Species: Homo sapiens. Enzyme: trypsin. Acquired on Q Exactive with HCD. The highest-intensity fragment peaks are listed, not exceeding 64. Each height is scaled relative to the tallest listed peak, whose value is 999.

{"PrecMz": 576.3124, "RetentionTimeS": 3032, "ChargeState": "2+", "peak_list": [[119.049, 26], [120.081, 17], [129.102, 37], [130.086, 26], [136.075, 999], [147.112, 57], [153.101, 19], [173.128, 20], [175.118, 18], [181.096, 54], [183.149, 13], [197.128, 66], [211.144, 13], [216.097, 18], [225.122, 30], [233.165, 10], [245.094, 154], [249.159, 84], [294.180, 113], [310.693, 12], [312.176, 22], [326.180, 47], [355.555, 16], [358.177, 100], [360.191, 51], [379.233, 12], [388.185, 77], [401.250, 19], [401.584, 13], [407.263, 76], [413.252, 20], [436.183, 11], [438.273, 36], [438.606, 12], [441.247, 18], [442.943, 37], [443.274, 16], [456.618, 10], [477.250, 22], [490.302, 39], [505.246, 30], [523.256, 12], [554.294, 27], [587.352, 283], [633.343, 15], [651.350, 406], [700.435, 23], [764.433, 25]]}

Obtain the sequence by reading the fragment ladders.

Precursor m/z 576.3124, charge 2+, neutral mass 1150.610 Da.

Stepping through the y ions from the C-terminus, beginning from water plus a proton (19.018):
y1 147.112: +128.094 = K
y2 294.180: +147.068 = F
y3 407.263: +113.083 = L/I
y4 554.294: +147.031 = M(+15.99)
y5 651.350: +97.056 = P
y6 764.433: +113.083 = L/I
End of the y ladder to MH+: 387.18 = an open gap

b ladder from the N-terminus, baseline proton = 1.007:
b 225.122: +224.115 = an open gap
b 388.185: +163.063 = Y

Combined: <224.115>YLPM[Oxidation]LFK. These steps give only the mass of each gap. L = Leu or Ile.

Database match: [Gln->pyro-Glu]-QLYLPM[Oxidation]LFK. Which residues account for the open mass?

Gap 224.115 -> [Gln->pyro-Glu]-QL (224.116)
Its calculated mass is 1150.610 Da, and the precursor gives 1150.610.

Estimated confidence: 99%
Fragment matches:
y1	147.112
y2	294.180
y3	407.263
y4	554.294
y5	651.350
y5^2+	326.180
y6	764.433
b2	225.122
b3	388.185
y1-H2O	129.102
y1-NH3	130.086
y4-CH4SO	490.302
y5-CH4SO	587.352
y6-CH4SO	700.435
a2	197.128
a3	360.191
internal LP-CO	183.149
internal LP	211.144
internal PM[Oxidation]	245.094
internal LPM[Oxidation]	358.177
internal PM[Oxidation]LF	505.246
immonium F	120.081
immonium Y	136.075